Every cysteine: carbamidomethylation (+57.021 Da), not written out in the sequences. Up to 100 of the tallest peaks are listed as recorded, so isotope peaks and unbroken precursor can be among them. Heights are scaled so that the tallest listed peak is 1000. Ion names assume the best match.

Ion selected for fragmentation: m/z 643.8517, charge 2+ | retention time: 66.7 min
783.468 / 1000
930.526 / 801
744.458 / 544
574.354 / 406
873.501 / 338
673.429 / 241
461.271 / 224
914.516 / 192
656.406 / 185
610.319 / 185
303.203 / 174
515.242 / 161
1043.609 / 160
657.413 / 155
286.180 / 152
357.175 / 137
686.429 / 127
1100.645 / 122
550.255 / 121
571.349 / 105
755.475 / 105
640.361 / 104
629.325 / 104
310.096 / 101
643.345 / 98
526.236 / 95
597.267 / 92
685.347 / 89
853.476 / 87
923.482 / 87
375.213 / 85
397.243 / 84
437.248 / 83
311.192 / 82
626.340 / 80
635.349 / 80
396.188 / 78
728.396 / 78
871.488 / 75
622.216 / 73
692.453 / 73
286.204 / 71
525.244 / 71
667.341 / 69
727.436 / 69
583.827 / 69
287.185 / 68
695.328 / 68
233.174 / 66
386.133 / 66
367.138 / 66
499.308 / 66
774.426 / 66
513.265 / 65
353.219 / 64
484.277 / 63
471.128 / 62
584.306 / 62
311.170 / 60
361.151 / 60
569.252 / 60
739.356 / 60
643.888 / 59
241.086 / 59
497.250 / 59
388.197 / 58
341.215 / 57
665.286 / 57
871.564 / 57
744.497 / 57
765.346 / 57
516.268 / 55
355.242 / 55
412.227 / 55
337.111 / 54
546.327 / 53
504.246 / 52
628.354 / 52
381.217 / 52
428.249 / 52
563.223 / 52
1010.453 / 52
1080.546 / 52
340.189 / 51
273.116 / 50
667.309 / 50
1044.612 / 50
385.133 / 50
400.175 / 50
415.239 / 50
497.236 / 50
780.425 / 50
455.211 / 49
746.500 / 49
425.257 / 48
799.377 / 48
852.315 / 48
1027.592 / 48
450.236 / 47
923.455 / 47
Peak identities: 286.180 = y3-NH3+ | 287.185 = y3-NH3+ isotope | 303.203 = y3+ | 357.175 = b4+ | 396.188 = b5-H2O+ | 428.249 = y9-H2O++ | 437.248 = y9++ | 461.271 = y5+ | 574.354 = y6+ | 656.406 = y7-NH3+ | 657.413 = y7-NH3+ isotope | 673.429 = y7+ | 695.328 = b8-H2O+ | 727.436 = y8-NH3+ | 744.458 = y8+ | 873.501 = y9+ | 930.526 = y10+ | 1043.609 = y11+ | 1044.612 = y11+ isotope | 1100.645 = y12+
ID: EGGLGEAVLSAVGK, very strong, 99%
Modified residues: none; Mass error: +0.8 ppm; Intensity explained: 38%; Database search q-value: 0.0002; Order not shown by the fragments: E1-G2, S10-A11, V12-K14

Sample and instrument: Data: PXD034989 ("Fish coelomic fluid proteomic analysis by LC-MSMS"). The digesting enzyme was trypsin. Spectra were acquired on timsTOF Pro.